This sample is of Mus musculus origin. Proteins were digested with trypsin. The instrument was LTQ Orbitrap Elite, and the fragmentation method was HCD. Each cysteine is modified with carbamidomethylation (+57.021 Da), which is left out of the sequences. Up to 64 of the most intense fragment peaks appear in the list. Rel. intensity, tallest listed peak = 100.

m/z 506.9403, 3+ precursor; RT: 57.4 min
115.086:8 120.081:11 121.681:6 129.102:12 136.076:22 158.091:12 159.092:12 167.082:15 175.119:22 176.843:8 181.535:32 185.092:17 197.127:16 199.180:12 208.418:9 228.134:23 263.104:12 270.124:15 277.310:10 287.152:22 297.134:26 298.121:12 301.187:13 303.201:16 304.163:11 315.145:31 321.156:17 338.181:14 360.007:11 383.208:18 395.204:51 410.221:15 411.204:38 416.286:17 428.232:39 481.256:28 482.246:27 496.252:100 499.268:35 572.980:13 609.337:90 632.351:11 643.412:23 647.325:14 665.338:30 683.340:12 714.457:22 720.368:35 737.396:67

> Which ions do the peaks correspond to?
175.119,y1 +R
338.181,y2 +Y
395.204,y3 +G
496.252,y4 +T
609.337,y5 +L
737.396,y6 +Q
315.145,b2 +QW
428.232,b3 +I
499.268,b4 +A
158.091,y1-NH3
321.156,y2-NH3
720.368,y6-NH3
297.134,b2-H2O
298.121,b2-NH3
410.221,b3-H2O
411.204,b3-NH3
481.256,b4-H2O
482.246,b4-NH3
665.338,b6-H2O
287.152,a2
167.082,internal-PS-H2O
185.092,internal-PS
228.134,internal-VQ
136.076,Imm-Y
159.092,Imm-W

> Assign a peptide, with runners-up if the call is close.
QWIAPSVQLTGYR
Certainty: firm, 99%

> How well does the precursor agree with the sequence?
Expected m/z 506.9403; deviation 0.0 ppm.

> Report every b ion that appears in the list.
b2, b3 and b4.

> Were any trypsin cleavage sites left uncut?
No, none.

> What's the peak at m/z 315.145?
That's b2 at m/z 315.145, in other words the first 2 residues (QW), charge 1+.